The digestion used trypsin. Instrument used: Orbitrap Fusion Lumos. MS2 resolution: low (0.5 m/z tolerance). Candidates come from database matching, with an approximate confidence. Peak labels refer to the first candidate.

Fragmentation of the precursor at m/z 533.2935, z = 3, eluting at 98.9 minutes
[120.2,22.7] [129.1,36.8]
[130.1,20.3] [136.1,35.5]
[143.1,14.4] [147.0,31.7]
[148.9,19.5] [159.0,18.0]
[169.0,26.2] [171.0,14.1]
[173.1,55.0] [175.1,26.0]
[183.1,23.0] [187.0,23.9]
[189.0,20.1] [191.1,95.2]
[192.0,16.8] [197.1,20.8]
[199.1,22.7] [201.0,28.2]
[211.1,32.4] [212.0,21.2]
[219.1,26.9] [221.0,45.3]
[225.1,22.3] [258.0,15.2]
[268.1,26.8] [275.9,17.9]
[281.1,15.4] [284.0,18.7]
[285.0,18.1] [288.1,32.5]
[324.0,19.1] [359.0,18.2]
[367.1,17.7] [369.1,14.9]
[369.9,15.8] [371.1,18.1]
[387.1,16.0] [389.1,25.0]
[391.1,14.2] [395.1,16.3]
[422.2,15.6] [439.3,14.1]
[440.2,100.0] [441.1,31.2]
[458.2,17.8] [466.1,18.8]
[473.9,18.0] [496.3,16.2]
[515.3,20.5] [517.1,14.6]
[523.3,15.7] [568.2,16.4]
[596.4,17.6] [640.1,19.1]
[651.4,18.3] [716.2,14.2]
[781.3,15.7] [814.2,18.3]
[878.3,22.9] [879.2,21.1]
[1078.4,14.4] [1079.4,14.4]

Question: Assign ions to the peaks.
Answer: 129.1 y1-H2O, 136.1 Imm-Y, 147.0 y1, 191.1 a2, 201.0 b2-H2O, 219.1 b2, 221.0 y4++, 389.1 b4-H2O, 422.2 y4-H2O, 440.2 y4, 441.1 y4 isotope, 496.3 y8++, 568.2 y5, 596.4 y10++, 640.1 y11++, 878.3 y7, 1078.4 y9

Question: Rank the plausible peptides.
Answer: AFTSLSLYM(ox)KPPVK
Assignment confidence: 99%
Lower-ranked matches: none